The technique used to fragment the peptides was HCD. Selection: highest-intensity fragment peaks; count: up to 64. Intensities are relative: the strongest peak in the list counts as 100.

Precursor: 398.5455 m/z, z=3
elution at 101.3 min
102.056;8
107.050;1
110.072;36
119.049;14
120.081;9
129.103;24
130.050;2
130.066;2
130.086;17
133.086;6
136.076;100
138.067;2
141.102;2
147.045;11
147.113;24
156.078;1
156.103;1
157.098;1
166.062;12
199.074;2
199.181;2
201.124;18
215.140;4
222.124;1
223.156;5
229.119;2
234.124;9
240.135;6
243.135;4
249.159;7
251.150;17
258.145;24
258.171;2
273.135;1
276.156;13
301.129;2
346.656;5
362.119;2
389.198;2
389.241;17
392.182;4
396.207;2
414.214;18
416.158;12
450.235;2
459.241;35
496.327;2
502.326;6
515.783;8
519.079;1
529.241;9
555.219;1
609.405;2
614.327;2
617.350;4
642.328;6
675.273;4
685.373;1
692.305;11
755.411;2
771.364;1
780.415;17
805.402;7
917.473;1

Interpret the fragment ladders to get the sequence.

Precursor record: m/z 398.5455 | charge 3+ | neutral mass 1192.615 Da.

y ladder as read from the C-terminus, with water plus a proton (19.018) as the base:
y1 147.113: +128.095 = K
y2 276.156: +129.043 = E
y3 389.241: +113.085 = L/I
y4 502.326: +113.085 = L/I
y5 617.350: +115.024 = D
y6 780.415: +163.065 = Y
y7 917.473: +137.058 = H
Whole peptide (MH+) minus the last y ion: 276.15 = a gap that may be L/I + Y (this step gives no order)

b series, read from the N-terminus, beginning at a proton (1.007):
b 414.214: +413.207 = residues not identified by this step
b 692.305: +278.091 = a gap that may be D + Y, or F + M, or M + M(+15.99) (this step gives no order)

The steps fix <gap 276.15>HYDLLEK, where a mass stands for residues that they leave open. Leu and Ile weigh the same, so both are written L.

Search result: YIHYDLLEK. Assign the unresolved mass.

- YI: calculated 276.147, observed 276.15
Its calculated mass is 1192.613 Da, and the precursor gives 1192.615.

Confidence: 0.99
Fragment ions:
m/z 102.056: E immonium
m/z 110.072: H immonium
m/z 129.103: y1-H2O
m/z 130.066: y2-NH3²⁺
m/z 130.086: y1-NH3
m/z 136.076: Y immonium
m/z 147.113: y1
m/z 201.124: internal DL-CO
m/z 215.140: internal LE-CO
m/z 223.156: internal IH-CO
m/z 229.119: internal DL
m/z 243.135: internal LE
m/z 249.159: a2
m/z 251.150: internal IH
m/z 258.145: y2-H2O
m/z 273.135: internal HY-CO
m/z 276.156: y2
m/z 301.129: internal HY
m/z 346.656: b5²⁺
m/z 389.241: y3
m/z 392.182: internal YDL
m/z 396.207: b3-H2O
m/z 414.214: b3
m/z 416.158: internal HYD
m/z 450.235: y7-H2O²⁺
m/z 459.241: y7²⁺
m/z 502.326: y4
m/z 515.783: y8²⁺
m/z 529.241: internal IHYD
m/z 617.350: y5
m/z 692.305: b5
m/z 780.415: y6
m/z 917.473: y7